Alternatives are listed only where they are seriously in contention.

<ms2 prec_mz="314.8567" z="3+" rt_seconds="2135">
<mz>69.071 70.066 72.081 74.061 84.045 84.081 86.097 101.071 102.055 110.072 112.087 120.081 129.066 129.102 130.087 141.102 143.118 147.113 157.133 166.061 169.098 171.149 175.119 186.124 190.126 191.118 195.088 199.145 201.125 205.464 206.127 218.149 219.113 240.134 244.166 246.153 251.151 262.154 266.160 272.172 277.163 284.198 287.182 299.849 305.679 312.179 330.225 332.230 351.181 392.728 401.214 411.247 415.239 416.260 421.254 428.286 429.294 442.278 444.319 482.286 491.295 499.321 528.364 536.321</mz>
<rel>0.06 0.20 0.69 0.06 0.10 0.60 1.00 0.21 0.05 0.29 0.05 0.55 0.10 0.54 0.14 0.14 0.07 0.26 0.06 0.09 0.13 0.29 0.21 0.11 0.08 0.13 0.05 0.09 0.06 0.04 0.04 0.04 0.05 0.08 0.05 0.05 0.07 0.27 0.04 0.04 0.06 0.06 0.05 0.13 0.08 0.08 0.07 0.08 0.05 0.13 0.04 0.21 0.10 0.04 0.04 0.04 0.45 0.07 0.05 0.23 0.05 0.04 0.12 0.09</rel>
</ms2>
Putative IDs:
* IHGVGFK[Carbamidomethyl]K, 0.50
Matched peaks: {"imm(V)": 72.081, "y1 2+": 74.061, "imm(K-NH3)": 84.081, "imm(L/I)": 86.097, "imm(H)": 110.072, "imm(F)": 120.081, "y1-H2O": 129.102, "y1-NH3": 130.087, "y1": 147.113, "b2": 251.151, "y7 3+": 277.163, "y2": 332.230, "HGVG internal": 351.181, "y7 2+": 415.239, "y4": 536.321}

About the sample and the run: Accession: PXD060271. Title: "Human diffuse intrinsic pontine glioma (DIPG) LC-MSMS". The analysed material came from Homo sapiens. Enzyme: trypsin. Acquired on Q Exactive HF with HCD.